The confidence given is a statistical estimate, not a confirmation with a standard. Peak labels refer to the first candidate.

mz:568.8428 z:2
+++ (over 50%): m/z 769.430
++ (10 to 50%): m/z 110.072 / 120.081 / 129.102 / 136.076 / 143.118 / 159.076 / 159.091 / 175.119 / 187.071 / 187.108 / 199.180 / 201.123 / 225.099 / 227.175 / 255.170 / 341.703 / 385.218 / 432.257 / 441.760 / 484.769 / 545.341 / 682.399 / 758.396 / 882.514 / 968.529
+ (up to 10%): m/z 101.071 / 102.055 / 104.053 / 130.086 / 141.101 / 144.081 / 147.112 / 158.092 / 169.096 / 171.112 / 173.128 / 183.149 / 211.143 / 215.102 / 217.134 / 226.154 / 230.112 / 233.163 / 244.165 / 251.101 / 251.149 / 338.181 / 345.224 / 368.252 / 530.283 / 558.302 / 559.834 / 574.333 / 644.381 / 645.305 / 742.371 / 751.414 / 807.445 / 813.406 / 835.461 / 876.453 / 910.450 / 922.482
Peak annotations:
* 175.119 = y1
* 345.224 = y3
* 432.257 = y4
* 545.341 = y5
* 682.399 = y6
* 341.703 = y6++
* 769.430 = y7
* 385.218 = y7++
* 882.514 = y8
* 441.760 = y8++
* 255.170 = b2
* 368.252 = b3
* 158.092 = y1-NH3
* 751.414 = y7-H2O
* 574.333 = b5-H2O
* 227.175 = a2
* 559.834 = prec-H2O++
* 143.118 = internal-GI-CO
* 171.112 = internal-GI
* 173.128 = internal-IS-CO
* 201.123 = internal-IS
* 225.099 = internal-SH
* 251.149 = internal-HL
* 338.181 = internal-ISH
* 110.072 = imm H
Peptide matches: {"(+27.99)-LLISHLSGIR": "90%"}
Modified residues: formylation on the N-terminus
Molecular formula: C51H89N15O14
Intensity explained: 55%
Backbone bonds with an ion: 7 of 9
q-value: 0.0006
Residues the ladder does not order: L1-L2, G8-I9

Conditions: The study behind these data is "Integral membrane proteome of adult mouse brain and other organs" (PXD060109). In terms of species, the sample is from Mus musculus. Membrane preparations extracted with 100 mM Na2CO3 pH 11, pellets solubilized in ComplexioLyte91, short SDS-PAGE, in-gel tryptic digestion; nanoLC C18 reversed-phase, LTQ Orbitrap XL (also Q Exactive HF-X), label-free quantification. Cleaved with trypsin.